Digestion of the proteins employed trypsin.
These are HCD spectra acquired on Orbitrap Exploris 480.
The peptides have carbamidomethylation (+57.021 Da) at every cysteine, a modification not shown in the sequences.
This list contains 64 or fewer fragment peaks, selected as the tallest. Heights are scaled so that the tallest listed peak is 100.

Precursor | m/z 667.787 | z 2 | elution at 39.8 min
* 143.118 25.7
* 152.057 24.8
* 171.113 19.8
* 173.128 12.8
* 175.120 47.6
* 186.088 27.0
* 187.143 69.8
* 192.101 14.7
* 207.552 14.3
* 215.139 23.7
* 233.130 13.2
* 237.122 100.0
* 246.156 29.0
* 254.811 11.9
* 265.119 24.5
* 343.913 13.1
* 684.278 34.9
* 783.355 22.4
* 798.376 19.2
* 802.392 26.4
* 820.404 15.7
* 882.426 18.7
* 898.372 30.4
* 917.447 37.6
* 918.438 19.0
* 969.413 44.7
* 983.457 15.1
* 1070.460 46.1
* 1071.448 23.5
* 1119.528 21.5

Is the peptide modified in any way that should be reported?
The answer is yes: deamidation on N9.

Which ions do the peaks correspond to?
175.120 = y1 +R, 246.156 = y2 +A, 684.278 = y5 +YCN(+0.98), 783.355 = y6 +V, 898.372 = y7 +D, 969.413 = y8 +A, 1070.460 = y9 +T, 265.119 = b2 +TY, 237.122 = a2

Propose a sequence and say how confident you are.
TYTADVYCN(+0.98)AR, probability 98%

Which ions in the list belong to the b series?
b2.

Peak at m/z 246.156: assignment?
That peak, m/z 246.156, is y2: the last 2 residues (AR), charge 1+.